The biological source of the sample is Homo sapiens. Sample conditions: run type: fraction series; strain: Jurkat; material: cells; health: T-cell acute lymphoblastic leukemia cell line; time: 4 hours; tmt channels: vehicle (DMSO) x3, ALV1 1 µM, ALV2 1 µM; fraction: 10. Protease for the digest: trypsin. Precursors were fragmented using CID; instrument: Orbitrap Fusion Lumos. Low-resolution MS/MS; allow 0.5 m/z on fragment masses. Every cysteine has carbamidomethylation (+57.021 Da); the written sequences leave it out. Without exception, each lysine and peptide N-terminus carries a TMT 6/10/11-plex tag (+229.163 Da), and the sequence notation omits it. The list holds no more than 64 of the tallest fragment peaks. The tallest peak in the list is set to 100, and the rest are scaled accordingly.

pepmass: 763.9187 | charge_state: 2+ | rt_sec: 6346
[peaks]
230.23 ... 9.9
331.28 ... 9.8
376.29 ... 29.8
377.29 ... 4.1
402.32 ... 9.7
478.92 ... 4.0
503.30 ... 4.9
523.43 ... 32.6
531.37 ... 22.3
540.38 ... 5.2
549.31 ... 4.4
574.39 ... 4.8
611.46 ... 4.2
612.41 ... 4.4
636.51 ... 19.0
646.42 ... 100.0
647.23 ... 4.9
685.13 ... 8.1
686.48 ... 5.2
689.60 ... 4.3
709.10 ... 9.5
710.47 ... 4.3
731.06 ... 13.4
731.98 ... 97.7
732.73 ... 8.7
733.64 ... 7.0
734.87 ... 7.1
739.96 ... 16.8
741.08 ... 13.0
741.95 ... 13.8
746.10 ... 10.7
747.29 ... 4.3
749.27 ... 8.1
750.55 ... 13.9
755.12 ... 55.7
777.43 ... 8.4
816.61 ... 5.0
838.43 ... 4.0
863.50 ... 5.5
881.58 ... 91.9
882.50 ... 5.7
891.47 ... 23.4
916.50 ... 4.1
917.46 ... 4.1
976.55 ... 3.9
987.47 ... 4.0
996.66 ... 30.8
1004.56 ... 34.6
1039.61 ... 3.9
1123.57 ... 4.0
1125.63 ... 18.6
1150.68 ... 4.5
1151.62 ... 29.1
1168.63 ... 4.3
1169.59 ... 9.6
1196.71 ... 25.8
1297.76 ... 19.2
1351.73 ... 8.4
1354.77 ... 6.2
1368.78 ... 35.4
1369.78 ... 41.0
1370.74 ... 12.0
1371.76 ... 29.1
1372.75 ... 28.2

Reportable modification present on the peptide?
Negative.

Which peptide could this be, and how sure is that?
TAEDMNLFK
Certainty: 99%
Could also be: none in contention

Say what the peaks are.
m/z 331.28: b1
m/z 376.29: y1
m/z 377.29: y1 13C
m/z 402.32: b2
m/z 503.30: a3
m/z 523.43: y2
m/z 531.37: b3
m/z 636.51: y3
m/z 646.42: b4
m/z 647.23: b4 13C
m/z 750.55: y4
m/z 755.12: parent-H2O(2+)
m/z 777.43: b5
m/z 881.58: y5
m/z 882.50: y5 13C
m/z 891.47: b6
m/z 976.55: a7
m/z 987.47: b7-NH3
m/z 996.66: y6
m/z 1004.56: b7
m/z 1123.57: a8
m/z 1125.63: y7
m/z 1151.62: b8
m/z 1196.71: y8

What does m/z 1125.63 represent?
The peak at m/z 1125.63 comes from y7, that is, the last 7 residues (EDMNLFK), charge 1+.

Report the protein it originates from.
Acyl-CoA 6-desaturase (FADS2, O95864), residues 119 to 127.